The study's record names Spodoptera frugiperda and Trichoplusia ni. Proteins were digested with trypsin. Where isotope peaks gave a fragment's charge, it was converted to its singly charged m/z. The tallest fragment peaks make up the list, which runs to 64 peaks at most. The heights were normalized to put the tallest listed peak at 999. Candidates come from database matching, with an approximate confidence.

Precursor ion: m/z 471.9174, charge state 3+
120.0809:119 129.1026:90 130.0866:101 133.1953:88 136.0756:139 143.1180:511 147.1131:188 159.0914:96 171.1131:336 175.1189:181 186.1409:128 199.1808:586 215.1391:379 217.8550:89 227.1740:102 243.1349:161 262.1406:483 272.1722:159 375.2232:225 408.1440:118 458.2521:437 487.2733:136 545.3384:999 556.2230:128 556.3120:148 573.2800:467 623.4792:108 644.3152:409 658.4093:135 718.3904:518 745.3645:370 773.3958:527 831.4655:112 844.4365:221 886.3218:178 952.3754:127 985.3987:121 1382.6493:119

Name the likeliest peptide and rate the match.
LLEEALTADWPR
ID confidence: 99%

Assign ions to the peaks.
159.0914: imm. W, 175.1189: y1, 199.1808: a2, 227.1740: b2, 272.1722: y2, 458.2521: y3, 573.2800: y4, 644.3152: y5, 745.3645: y6

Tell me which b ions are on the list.
b2.

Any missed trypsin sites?
No missed sites.

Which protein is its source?
Ankyrin repeat domain-containing protein 17 isoform X1 (LOC113496677, A0A7E5VUF2, Trichoplusia ni), residues 1065 to 1076.